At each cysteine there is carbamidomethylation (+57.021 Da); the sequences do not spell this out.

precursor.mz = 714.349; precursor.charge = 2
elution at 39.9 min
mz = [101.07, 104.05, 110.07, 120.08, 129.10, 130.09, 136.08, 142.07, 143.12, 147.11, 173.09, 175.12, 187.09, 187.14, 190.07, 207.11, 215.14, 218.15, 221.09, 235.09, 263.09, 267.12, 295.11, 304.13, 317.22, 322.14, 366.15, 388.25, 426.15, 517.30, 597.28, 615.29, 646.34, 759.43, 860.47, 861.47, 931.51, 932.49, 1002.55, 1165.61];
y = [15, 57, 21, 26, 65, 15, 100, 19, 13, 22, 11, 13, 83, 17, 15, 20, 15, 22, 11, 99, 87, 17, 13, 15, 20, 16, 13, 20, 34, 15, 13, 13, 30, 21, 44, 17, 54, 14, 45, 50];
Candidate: MMYAATIEEAVAK, confident, 99%
Modifications: none
Calculated mass: 1426.6836 Da
Intensity explained: 73%
Protein: Uncharacterized protein (HMP0721_1535, E6MHQ0)
Protein positions: 388-400
Measured neutral mass: 1426.683 Da
Order taken from the database: none
Labelled peaks:
immonium Y 136.08
a2 235.09
b2 263.09
y1-H2O 129.10
immonium M 104.05
y9 931.51
y11 1165.61
y10 1002.55
y8 860.47
b3 426.15
y6 646.34
y2 218.15
y1 147.11
y7 759.43
y3 317.22
y4 388.25
internal-TI-CO 187.14
internal-MY-CO 267.12
y5 517.30
internal-TI 215.14
y1-NH3 130.09
internal-MY 295.11
internal-MYA 366.15
internal-AT 173.09

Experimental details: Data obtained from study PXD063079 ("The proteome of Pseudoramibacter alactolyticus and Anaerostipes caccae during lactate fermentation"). Species listed for the study: Anaerostipes caccae and Pseudoramibacter alactolyticus. Experimental condition: material: cells; time: mid-exponential phase. Peptides were produced with trypsin as the protease. How were the spectra acquired? On Q Exactive, using HCD.